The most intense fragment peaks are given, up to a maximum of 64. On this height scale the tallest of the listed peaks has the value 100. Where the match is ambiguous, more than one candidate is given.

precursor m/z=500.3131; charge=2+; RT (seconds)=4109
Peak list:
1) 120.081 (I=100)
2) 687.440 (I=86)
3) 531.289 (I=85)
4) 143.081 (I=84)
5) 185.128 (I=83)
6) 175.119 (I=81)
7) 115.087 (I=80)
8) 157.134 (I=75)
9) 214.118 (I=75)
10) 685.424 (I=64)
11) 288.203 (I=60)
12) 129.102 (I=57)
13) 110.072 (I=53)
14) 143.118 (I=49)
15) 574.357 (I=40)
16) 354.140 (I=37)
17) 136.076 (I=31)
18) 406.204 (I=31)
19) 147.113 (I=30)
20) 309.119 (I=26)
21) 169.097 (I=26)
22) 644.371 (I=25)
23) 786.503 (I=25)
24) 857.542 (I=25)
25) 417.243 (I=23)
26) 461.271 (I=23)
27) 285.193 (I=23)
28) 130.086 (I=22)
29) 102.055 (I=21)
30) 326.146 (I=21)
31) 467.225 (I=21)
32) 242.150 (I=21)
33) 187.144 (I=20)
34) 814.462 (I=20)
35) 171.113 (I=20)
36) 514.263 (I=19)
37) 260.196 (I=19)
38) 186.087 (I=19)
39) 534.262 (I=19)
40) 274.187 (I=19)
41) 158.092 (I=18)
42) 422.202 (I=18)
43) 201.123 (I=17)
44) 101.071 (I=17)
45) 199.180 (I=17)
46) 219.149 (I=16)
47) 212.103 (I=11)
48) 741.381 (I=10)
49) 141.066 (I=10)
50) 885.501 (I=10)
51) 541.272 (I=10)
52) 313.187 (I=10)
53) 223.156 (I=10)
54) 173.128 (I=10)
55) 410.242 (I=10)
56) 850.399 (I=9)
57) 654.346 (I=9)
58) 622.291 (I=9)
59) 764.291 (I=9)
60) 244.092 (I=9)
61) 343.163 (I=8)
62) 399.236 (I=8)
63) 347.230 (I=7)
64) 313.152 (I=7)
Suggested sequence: AAAVLINSIK
Match probability: 0.99
Chemical formula: C45H82N12O13; Calculated monoisotopic mass: 998.6124 Da; Error: -0.8 ppm; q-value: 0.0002; Protein: separase (Espl1, Q56TS3); Position in protein: 318-327; Organism: Mus musculus; Neutral mass: 998.612 Da; Order not shown by the fragments: none
Marked peaks:
m/z 147.11: y1
m/z 260.20: y2
m/z 347.23: y3
m/z 461.27: y4
m/z 574.36: y5
m/z 687.44: y6
m/z 786.50: y7
m/z 857.54: y8
m/z 143.08: b2
m/z 214.12: b3
m/z 313.19: b4
m/z 129.10: y1-H2O
m/z 130.09: y1-NH3
m/z 115.09: a2
m/z 285.19: a4
m/z 242.15: internal AAV

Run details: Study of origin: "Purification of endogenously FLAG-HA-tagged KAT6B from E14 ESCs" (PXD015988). Sample organism: Mus musculus. The sample: strain: E14 embryonic stem cells; material: nuclear extract; genotype: endogenous N-terminal FLAG-HA-tagged Kat6b; treatment: FLAG affinity purification, bait KAT6B; extract: anti-FLAG pull-down eluate, in-gel trypsin digest. The enzyme used for digestion was trypsin. Measured on Orbitrap Fusion Lumos (HCD).